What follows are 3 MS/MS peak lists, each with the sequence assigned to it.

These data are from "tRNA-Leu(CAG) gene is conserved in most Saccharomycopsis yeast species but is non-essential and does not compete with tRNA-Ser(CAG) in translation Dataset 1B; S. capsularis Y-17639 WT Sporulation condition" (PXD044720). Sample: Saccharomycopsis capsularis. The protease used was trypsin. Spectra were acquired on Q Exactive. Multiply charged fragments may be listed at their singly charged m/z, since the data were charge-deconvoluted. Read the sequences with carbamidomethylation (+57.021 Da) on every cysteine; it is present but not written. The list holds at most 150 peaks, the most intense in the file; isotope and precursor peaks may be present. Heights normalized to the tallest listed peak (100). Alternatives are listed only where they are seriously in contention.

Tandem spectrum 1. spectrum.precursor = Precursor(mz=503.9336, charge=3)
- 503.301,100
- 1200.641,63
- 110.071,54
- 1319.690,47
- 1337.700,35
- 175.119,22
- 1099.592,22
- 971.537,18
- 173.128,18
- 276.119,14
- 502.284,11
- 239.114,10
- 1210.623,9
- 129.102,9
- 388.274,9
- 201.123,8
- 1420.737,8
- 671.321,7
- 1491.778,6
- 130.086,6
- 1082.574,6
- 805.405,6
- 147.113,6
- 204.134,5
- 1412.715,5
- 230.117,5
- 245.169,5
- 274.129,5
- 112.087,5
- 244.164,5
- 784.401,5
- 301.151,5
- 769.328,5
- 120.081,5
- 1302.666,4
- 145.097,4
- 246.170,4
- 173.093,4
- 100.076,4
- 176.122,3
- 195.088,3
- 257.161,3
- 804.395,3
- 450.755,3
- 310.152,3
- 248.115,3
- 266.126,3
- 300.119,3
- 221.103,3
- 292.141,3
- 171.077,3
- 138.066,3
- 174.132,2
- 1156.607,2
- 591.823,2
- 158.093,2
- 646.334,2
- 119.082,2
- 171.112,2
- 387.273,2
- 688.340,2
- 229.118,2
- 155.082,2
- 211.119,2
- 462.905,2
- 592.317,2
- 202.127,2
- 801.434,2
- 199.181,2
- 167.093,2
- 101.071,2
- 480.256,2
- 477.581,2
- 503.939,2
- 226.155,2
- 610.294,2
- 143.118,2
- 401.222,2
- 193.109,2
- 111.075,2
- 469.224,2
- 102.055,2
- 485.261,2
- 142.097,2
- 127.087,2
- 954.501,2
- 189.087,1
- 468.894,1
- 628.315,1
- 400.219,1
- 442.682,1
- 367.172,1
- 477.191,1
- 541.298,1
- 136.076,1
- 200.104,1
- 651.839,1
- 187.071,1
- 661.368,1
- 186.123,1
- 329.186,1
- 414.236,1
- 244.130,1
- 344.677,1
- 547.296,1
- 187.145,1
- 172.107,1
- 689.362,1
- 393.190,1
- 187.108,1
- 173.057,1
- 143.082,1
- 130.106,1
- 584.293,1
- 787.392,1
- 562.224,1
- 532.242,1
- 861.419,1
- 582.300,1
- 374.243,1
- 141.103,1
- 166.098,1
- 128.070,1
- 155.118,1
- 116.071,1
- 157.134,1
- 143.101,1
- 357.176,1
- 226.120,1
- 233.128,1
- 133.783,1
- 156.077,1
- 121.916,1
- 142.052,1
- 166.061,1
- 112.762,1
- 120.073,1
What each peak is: 101.07 immonium Q, 102.06 immonium E, 110.07 immonium H, 111.08 immonium H isotope, 112.09 immonium R-NH3, 143.12 int. AV-CO, 145.10 a2, 155.08 b2-H2O, 158.09 y1-NH3, 171.11 int. AV, 172.11 int. QA-CO, 173.09 b2, 175.12 y1, 176.12 y1 isotope, 187.07 int. GE, 200.10 int. QA, 211.12 int. TH-CO, 221.10 int. TH-H2O, 239.11 int. TH, 292.14 b3-H2O, 301.15 int. TQA, 310.15 b3, 344.68 y6(2+), 367.17 int. HTQ, 393.19 b4-H2O, 400.22 int. TQAV, 401.22 y7(2+), 450.76 y8(2+), 480.26 y13(3+), 485.26 y4-NH3, 502.28 y4, 541.30 y10-H2O(2+), 582.30 a6, 591.82 y11-H2O(2+), 592.32 y11-NH3(2+), 610.29 b6, 671.32 y6-NH3, 688.34 y6, 784.40 y7-NH3, 801.43 y7, 954.50 y9-NH3, 971.54 y9, 1082.57 y10-NH3, 1099.59 y10, 1200.64 y11, 1319.69 y12-H2O, 1337.70 y12, 1420.74 y13-H2O
Candidates, best first:
1. ATHTQAVLGENGRR 99%

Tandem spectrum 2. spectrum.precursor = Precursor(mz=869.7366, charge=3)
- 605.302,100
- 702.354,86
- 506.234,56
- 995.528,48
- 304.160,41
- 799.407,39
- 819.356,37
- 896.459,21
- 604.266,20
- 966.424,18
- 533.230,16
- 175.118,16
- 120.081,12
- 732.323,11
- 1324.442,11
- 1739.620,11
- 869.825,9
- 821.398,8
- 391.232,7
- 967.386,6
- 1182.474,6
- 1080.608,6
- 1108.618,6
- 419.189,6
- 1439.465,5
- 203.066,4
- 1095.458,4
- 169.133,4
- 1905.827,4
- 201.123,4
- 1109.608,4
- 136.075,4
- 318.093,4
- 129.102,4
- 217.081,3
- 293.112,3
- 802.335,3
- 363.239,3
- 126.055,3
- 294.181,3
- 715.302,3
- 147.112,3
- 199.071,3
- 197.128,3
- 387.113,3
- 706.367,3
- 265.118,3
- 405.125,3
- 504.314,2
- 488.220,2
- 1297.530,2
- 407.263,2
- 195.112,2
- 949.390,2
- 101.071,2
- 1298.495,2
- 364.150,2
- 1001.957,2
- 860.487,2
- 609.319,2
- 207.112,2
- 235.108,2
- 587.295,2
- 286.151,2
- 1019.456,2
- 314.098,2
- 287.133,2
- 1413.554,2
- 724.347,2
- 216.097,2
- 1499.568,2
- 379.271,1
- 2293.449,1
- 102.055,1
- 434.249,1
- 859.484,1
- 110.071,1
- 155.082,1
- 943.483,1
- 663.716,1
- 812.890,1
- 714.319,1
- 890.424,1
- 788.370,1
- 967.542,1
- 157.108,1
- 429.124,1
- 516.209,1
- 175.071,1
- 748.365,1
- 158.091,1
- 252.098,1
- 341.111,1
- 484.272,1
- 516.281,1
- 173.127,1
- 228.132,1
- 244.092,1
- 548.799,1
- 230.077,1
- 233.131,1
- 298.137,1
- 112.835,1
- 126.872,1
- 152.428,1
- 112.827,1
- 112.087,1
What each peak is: 101.07 immonium Q, 102.06 immonium E, 112.09 immonium R-NH3, 120.08 immonium F, 136.08 immonium Y, 157.11 y1-H2O, 158.09 y1-NH3, 175.12 y1, 286.15 y2-H2O, 287.13 y2-NH3, 294.18 int. PPV, 304.16 y2, 318.09 int. DDS, 391.23 int. PPPV, 407.26 int. PPVI, 419.19 y3, 504.31 int. PPPVI, 516.21 y4-NH3, 533.23 y4, 604.27 y5, 714.32 y6-H2O, 715.30 y6-NH3, 732.32 y6, 802.34 y7-NH3, 819.36 y7, 949.39 y8-NH3, 966.42 y8
Candidates, best first:
1. RSYDIPPPVIADDSDFSQANDER 90%

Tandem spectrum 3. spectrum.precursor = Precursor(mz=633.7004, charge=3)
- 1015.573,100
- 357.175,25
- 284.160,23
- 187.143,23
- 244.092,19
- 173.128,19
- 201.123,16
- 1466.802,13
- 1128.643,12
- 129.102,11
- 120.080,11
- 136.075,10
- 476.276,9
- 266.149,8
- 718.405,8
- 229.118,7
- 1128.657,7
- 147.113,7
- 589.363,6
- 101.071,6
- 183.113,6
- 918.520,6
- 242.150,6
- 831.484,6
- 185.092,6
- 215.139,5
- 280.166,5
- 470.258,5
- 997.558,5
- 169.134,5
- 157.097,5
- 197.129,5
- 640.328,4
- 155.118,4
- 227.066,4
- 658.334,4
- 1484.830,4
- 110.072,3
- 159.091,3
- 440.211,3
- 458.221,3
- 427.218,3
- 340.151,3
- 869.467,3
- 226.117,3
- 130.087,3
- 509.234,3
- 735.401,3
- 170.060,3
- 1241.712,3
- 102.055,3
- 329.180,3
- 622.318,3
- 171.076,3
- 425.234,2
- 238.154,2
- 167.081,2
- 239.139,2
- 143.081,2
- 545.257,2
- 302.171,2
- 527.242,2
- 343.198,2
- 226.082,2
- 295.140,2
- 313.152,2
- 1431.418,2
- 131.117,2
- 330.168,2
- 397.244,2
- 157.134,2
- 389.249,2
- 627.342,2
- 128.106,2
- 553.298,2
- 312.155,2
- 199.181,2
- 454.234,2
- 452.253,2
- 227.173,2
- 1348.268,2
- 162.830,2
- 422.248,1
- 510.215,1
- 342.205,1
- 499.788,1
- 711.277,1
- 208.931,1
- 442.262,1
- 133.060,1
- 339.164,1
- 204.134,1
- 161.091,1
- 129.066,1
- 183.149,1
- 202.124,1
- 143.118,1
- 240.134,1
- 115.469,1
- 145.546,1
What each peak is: 110.07 immonium H, 129.10 y1-H2O, 130.09 y1-NH3, 136.08 immonium Y, 147.11 y1, 185.09 b2-H2O, 204.13 y2, 242.15 int. AGI, 284.16 b3-H2O, 302.17 b3, 329.18 int. TVAG, 389.25 y4, 1015.57 y9, 1128.66 y10
Candidates, best first:
1. TTVAGIIDLLRHGYGKGK 85%